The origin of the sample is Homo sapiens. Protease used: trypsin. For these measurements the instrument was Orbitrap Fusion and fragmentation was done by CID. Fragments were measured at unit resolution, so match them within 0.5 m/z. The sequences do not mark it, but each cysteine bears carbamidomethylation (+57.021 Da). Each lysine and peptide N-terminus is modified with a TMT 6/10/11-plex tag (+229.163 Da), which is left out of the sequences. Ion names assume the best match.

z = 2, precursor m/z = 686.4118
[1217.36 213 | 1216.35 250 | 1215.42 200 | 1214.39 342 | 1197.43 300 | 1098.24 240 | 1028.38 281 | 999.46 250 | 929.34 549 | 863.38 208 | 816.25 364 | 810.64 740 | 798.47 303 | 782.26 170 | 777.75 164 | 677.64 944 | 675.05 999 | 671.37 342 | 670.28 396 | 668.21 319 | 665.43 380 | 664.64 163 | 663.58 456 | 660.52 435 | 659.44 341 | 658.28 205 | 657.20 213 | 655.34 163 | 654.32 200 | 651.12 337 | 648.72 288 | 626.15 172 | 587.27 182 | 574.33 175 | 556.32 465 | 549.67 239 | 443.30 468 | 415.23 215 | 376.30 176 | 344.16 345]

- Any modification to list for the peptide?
  None to report.

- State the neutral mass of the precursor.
  That works out to 1370.809 Da: (m/z − 1.00728) × 2.

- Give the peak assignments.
  344.16 → b1
415.23 → a2
443.30 → b2
556.32 → b3
574.33 → y5
657.20 → a4
668.21 → b4-NH3
677.64 → p-H2O 2+
798.47 → b5
816.25 → y7
929.34 → y8
999.46 → b7
1028.38 → y9
1197.43 → b9

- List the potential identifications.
  NVLELSNVVR (confident)

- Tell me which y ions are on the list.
  y5, y7, y8 and y9.